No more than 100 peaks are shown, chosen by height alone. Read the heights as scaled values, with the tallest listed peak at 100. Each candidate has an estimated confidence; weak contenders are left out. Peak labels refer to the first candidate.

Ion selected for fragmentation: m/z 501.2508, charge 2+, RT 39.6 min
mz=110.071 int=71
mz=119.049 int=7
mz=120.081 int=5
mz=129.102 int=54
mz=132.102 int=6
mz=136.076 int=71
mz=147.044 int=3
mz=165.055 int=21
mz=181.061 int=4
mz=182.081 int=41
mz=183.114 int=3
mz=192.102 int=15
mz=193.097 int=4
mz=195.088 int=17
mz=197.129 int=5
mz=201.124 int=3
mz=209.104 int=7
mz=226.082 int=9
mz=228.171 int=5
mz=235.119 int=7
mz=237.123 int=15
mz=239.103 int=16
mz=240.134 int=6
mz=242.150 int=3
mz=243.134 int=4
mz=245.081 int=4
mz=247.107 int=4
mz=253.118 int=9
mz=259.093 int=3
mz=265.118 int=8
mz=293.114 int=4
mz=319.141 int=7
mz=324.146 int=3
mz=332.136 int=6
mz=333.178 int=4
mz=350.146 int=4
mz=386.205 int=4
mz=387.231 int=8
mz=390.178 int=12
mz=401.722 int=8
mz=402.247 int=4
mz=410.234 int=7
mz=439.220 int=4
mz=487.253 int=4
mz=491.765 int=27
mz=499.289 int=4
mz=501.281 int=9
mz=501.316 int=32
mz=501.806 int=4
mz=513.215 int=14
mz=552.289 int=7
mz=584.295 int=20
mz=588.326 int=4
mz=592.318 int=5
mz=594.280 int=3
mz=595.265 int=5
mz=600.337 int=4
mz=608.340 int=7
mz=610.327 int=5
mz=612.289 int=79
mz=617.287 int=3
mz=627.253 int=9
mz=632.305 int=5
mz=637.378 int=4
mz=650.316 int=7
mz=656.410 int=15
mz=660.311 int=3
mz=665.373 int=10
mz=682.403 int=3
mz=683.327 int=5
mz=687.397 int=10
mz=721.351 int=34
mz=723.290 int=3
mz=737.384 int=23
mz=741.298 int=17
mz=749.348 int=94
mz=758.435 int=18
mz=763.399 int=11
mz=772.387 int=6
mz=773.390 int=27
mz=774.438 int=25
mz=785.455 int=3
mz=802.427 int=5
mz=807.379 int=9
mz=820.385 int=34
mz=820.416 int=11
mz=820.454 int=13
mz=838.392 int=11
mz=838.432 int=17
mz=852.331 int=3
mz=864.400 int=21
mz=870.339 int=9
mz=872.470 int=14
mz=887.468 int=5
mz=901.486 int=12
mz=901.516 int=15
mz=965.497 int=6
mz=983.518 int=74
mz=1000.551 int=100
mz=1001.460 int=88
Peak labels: 182.081 y1, 239.103 y2, 608.340 y5, 737.384 y6, 838.432 y7, 265.118 b2, 650.316 b5, 763.399 b6, 820.416 b7, 247.107 b2-H2O, 253.118 b4-NH3²⁺, 632.305 b5-H2O, 237.123 a2, 136.076 Y immonium
Top hit: YTEKQIGY
Certainty: near certain, 99%
Calculated mass: 1000.4866 Da; Error: +0.5 ppm; Matched intensity: 16%; Cleavages seen: 6 of 7; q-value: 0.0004; Measured neutral mass: 1000.487 Da; Order taken from the database: K4-Q5
Likely co-fragmented peptide: HGFGNVHAY (2+), giving 195.088 b2, 390.178 y3, 612.289 b6, 660.311 y6, 749.348 b7, 807.379 y7, 820.385 b8, 864.400 y8

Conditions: This one is from Homo sapiens. The sample: material: primary tumor tissue (colon); clinical group: colorectal adenocarcinoma; extract: HLA class I peptides (W6/32 immunoprecipitation). The analysis was done without digesting the sample with a protease. MS/MS acquired on Orbitrap Ascend.